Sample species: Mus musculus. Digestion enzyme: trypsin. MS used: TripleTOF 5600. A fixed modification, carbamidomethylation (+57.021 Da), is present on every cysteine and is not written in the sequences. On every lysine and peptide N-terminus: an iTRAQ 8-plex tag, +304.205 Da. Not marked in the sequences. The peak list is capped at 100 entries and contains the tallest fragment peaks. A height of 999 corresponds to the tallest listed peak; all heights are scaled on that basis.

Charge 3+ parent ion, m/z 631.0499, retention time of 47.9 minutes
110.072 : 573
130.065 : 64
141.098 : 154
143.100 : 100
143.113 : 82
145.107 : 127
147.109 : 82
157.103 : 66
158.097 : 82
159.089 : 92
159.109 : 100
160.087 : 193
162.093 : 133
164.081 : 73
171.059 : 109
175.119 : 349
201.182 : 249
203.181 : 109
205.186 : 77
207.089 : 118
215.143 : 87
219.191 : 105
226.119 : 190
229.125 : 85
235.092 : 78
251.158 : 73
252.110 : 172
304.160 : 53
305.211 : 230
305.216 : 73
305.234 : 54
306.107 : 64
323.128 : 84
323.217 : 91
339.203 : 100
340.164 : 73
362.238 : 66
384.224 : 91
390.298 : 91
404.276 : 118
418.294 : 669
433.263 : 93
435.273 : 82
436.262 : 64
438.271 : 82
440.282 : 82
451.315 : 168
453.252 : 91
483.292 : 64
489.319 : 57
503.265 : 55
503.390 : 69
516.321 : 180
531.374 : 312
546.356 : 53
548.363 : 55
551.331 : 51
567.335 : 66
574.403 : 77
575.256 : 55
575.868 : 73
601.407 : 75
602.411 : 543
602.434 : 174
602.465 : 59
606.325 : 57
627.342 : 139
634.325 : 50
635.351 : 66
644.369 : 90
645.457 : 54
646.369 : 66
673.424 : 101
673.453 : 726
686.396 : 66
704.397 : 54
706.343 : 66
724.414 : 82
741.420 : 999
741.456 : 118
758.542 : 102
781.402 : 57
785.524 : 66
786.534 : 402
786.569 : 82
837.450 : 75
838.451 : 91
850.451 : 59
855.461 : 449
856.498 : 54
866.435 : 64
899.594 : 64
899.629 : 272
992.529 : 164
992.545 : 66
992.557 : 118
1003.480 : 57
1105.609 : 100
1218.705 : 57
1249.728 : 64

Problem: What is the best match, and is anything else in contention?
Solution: LLAALLHNPQLVER
Confidence: 99%

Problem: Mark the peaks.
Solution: {"175.12": "y1", "304.16": "y2", "516.32": "y4", "644.37": "y5", "741.42": "y6", "855.46": "y7", "992.53": "y8", "1105.61": "y9", "1218.71": "y10", "418.29": "b1", "531.37": "b2", "602.41": "b3", "673.45": "b4", "786.53": "b5", "899.63": "b6", "575.87": "b8^2", "627.34": "y5-NH3", "837.45": "y7-H2O", "838.45": "y7-NH3", "390.30": "a1", "503.39": "a2", "645.46": "a4", "758.54": "a5", "226.12": "internal PQ", "252.11": "internal HN", "339.20": "internal PQL", "435.27": "internal ALLH", "438.27": "internal PQLV", "110.07": "imm. H", "305.21": "tag ion"}

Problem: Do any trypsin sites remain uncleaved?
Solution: The peptide contains none.

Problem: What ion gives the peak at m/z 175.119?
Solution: What appears at m/z 175.119 is y1, namely the last residue (R), charge 1+.

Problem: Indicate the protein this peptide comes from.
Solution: Ncbp2 antisense 2 (head to head) (Ncbp2as2, A0A0J9YTR2), residues 6 to 19.

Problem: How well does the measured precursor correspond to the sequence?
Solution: Expected m/z 631.0525; deviation -4.2 ppm.